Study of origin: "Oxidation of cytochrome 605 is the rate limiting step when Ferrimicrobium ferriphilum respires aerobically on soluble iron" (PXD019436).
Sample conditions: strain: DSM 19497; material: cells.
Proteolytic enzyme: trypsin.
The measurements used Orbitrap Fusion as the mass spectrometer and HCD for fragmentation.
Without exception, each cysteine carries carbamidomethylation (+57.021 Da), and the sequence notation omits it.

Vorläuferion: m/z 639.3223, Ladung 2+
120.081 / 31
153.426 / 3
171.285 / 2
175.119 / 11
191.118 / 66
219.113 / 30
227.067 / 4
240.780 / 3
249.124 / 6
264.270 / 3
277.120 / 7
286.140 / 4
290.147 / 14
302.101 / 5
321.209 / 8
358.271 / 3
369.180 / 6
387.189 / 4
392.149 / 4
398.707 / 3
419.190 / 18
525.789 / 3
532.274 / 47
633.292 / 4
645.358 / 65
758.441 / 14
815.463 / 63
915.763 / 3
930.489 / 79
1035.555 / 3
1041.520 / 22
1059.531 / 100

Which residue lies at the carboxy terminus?
Arginine, symbol R.

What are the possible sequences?
AFEDGLLLEDR
Probability correct: 0.99
Also possible: none close

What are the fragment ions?
120.08 [imm. F], 175.12 [y1+], 191.12 [a2+], 219.11 [b2+], 249.12 [int(FE-CO)], 277.12 [int(FE)], 286.14 [int(DGL)], 290.15 [y2+], 302.10 [int(EDG)], 392.15 [int(FED)], 419.19 [y3+], 532.27 [y4+], 633.29 [b6+], 645.36 [y5+], 758.44 [y6+], 815.46 [y7+], 930.49 [y8+], 1041.52 [y9-H2O+], 1059.53 [y9+]

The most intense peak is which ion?
The peak at m/z 1059.531 is the ion y9+, which here means the last 9 residues (EDGLLLEDR), charge 1+.

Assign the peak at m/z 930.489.
At m/z 930.489: y8+, corresponding to the last 8 residues (DGLLLEDR), charge 1+.

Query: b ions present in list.
b2 and b6.

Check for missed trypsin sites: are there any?
No missed cleavages.